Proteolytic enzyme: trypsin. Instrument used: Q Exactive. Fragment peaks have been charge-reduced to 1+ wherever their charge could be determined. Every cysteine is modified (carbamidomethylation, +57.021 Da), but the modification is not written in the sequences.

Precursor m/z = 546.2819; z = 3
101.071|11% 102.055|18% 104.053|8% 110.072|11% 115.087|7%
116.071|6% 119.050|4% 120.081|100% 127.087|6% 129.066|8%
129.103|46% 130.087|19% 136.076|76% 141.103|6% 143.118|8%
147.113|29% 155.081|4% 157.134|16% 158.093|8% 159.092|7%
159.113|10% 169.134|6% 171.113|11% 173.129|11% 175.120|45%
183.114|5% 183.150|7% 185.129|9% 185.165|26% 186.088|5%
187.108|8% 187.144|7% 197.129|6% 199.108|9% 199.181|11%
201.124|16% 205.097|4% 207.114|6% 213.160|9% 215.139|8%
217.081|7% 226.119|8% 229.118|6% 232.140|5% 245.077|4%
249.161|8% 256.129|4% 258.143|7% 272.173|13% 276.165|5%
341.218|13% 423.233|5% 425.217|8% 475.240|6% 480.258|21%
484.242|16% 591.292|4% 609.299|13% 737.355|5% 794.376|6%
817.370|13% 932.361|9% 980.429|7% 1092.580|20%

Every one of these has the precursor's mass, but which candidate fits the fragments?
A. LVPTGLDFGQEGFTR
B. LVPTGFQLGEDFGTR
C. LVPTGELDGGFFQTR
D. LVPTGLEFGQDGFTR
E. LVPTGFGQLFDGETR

Option A, LVPTGLDFGQEGFTR.

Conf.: very strong, 99%
Peak annotations: 101.071 immonium Q | 102.055 immonium E | 120.081 immonium F | 158.093 y1-NH3 | 175.120 y1 | 185.165 a2 | 213.160 b2 | 256.129 int(PTG) | 276.165 y2 | 423.233 y3 | 480.258 y4 | 484.242 int(PTGLD) | 591.292 y5-H2O | 609.299 y5 | 737.355 y6 | 794.376 y7